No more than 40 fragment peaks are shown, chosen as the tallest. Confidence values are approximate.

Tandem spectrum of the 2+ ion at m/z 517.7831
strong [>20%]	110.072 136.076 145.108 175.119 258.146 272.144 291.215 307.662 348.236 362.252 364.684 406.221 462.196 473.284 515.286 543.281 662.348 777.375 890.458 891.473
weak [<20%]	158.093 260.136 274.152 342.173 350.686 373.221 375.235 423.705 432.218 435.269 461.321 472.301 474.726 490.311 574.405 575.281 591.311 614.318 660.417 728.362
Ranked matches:
1. (itraq4)-LDASESLR (prob. 90%)
Modified residues: an iTRAQ 4-plex tag on the N-terminus; Matched intensity: 18%; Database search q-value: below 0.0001
Peak identities:
m/z 175.12: y1
m/z 375.24: y3
m/z 591.31: y5
m/z 662.35: y6
m/z 777.38: y7
m/z 373.22: b2
m/z 158.09: y1-NH3
m/z 145.11: cleaved tag

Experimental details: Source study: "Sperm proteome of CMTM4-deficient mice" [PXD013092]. The sample was sourced from Mus musculus. The sample: material: sperm; itraq mix: Cmtm4 knockout and wild type. The protease used was trypsin. Acquired on Q Exactive.